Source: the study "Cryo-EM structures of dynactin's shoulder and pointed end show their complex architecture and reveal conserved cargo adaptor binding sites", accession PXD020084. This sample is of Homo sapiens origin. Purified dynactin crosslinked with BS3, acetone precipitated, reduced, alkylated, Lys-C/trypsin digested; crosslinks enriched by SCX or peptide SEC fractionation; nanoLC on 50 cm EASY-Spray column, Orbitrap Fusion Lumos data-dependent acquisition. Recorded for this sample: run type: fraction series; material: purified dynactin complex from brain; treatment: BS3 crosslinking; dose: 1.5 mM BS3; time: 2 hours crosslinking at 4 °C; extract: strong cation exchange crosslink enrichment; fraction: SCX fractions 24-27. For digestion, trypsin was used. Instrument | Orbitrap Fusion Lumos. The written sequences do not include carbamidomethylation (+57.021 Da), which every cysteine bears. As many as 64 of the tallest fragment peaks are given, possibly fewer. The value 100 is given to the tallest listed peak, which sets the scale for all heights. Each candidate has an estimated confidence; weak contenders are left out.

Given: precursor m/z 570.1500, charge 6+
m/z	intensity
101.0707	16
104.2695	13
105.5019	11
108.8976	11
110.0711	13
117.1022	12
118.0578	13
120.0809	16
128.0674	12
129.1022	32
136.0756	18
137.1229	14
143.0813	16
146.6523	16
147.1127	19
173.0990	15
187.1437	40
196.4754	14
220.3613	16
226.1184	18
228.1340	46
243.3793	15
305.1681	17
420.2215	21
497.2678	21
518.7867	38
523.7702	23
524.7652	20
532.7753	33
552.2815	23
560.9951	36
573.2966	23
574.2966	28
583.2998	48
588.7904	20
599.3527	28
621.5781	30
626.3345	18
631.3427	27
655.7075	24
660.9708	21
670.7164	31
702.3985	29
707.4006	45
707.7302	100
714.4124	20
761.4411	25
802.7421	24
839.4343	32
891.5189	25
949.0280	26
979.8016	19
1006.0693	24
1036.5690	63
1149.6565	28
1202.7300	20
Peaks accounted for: imm. Q = 101.0707, imm. H = 110.0711, imm. F = 120.0809, y1-H2O = 129.1022, imm. Y = 136.0756, y1 = 147.1127, b2 = 228.1340, b7++ = 420.2215, y8++ = 518.7867, b9-H2O++ = 523.7702, b9++ = 532.7753, b10-H2O++ = 574.2966, b10++ = 583.2998, y16+++ = 670.7164, y12++ = 761.4411, b7 = 839.4343, y14++ = 891.5189, y15++ = 949.0280, y8 = 1036.5690, y9 = 1149.6565
What it could be: {"VQTERPQPQTLQLDFLMKILPNYHHLKK": "90%"}
Formula: C156H251N43O41S | Monoisotopic mass: 3414.8598 Da | Error: -1.0 ppm | Cleavages seen: 11 of 27 | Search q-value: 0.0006 | Protein match: Dynactin subunit 6 (DCTN6, O00399) | Species: Homo sapiens | Measured neutral mass: 3414.856 Da | Residues the ladder does not order: V1-Q2, T3-Q7, P8-Q9, L11-Q12, F15-L16, M17-I19, P21-K27